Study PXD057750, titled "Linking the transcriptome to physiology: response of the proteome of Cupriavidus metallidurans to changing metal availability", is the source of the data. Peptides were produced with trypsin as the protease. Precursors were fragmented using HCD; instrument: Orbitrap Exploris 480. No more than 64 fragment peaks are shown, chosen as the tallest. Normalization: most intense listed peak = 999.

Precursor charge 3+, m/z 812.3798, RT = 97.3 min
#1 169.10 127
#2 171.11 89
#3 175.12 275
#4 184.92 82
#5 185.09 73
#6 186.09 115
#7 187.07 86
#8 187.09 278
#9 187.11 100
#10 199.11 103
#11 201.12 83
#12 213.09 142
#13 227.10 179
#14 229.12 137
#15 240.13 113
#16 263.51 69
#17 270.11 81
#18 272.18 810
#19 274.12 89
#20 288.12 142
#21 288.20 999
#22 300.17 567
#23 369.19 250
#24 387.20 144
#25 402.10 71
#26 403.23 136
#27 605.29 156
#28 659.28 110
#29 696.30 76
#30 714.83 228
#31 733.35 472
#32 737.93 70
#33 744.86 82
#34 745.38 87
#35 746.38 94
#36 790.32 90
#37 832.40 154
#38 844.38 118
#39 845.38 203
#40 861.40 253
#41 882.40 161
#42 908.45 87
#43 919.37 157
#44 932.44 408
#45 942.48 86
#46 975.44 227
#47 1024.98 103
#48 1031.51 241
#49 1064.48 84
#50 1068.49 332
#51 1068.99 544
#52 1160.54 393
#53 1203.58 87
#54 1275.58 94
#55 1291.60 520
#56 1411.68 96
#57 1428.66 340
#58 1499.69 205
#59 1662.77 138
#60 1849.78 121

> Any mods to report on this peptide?
Modifications to report: none.

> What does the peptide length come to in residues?
22 amino acid residues.

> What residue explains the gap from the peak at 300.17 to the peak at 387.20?
The gap is 87.03, which matches serine (S), residue mass 87.03.

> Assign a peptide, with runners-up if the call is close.
LWSVGETYAHMEVAQGASDDLR
P(correct): 99%
Not ruled out: none in contention

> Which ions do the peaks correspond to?
175.12 -> y1 | 288.20 -> y2 | 403.23 -> y3 | 605.29 -> y5 | 733.35 -> y7 | 861.40 -> y8 | 932.44 -> y9 | 1031.51 -> y10 | 1160.54 -> y11 | 1291.60 -> y12 | 1428.66 -> y13 | 714.83 -> y13²⁺ | 1499.69 -> y14 | 1662.77 -> y15 | 882.40 -> y16²⁺ | 975.44 -> y18²⁺ | 1024.98 -> y19²⁺ | 1068.49 -> y20²⁺ | 300.17 -> b2 | 387.20 -> b3 | 1275.58 -> b11 | 844.38 -> y8-NH3 | 369.19 -> b3-H2O | 272.18 -> a2 | 169.10 -> int(SV-H2O) | 171.11 -> int(VA) | 186.09 -> int(QG) | 187.07 -> int(GE) | 187.11 -> int(SV) | 270.11 -> int(GET-H2O) | 274.12 -> int(WS) | 288.12 -> int(GET) | 1068.99 -> y20²⁺ M+1

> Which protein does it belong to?
DUF484 family protein (Rmet_0056, Q1LSD4), residues 113 to 134.